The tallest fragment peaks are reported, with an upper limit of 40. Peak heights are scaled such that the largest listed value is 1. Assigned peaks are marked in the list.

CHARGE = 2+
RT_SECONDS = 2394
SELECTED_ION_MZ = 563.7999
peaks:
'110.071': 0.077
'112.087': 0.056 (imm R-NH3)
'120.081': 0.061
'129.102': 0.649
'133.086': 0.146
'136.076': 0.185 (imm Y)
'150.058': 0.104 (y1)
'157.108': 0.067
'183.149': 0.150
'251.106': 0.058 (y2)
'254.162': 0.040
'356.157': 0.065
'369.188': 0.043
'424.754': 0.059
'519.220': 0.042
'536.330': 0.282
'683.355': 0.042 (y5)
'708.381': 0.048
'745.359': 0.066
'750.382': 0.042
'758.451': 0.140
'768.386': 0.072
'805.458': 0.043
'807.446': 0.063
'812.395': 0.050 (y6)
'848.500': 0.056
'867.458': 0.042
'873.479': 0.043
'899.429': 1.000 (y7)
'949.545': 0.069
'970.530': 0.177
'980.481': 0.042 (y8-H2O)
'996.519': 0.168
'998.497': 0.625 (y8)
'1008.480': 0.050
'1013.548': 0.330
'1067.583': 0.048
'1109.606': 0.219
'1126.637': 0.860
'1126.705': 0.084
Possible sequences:
  KVSERYLTM 99%
Chemical formula: C49H83N13O15S | Theoretical neutral mass: 1125.5852 Da | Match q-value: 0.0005 | Source protein: Branched-chain-amino-acid aminotransferase, cytosolic (BCAT1, P54687) | Species: Homo sapiens | Precursor neutral mass: 1125.585 Da | Order not fixed by the main ion series: R5-L7

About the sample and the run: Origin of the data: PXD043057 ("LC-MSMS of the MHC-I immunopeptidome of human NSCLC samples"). The sample was prepared from Homo sapiens. The sample: material: lung tumor tissue; clinical group: non-small cell lung carcinoma; extract: MHC class I immunoprecipitation (W6/32), eluted peptides. Digestion: none; peptides measured without protease treatment. MS used: orbitrap.